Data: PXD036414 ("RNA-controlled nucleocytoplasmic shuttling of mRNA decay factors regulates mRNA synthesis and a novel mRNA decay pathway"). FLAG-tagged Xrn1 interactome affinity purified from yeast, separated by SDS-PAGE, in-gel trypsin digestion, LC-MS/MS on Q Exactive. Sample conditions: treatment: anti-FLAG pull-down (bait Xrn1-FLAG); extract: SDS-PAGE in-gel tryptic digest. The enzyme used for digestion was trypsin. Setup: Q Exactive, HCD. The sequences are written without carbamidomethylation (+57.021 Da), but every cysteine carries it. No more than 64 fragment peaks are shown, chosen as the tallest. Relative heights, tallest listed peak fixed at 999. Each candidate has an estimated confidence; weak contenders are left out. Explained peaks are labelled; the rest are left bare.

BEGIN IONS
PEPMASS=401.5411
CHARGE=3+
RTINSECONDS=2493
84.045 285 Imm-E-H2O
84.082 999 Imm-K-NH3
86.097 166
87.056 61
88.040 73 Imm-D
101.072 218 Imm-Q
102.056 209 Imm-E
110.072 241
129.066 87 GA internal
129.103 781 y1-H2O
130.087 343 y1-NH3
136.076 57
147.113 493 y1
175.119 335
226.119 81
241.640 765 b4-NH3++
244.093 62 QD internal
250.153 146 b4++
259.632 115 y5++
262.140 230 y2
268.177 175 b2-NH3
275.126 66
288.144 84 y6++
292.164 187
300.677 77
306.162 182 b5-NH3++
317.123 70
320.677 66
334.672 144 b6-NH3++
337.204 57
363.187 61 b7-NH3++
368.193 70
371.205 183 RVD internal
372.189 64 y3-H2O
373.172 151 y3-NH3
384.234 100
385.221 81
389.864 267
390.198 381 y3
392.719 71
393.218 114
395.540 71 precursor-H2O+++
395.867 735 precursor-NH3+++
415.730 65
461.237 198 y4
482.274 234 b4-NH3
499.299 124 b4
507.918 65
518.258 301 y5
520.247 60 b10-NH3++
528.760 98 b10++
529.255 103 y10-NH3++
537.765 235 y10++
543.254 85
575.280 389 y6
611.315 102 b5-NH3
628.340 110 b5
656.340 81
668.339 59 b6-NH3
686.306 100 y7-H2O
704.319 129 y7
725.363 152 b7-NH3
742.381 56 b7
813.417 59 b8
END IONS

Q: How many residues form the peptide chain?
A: 11 residues long.

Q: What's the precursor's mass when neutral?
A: 1201.601 Da, from (m/z − 1.00728) × 3.

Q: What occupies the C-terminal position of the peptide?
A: That is lysine (K).

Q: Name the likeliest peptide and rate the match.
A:
* KRVDEGGAQDK | 0.99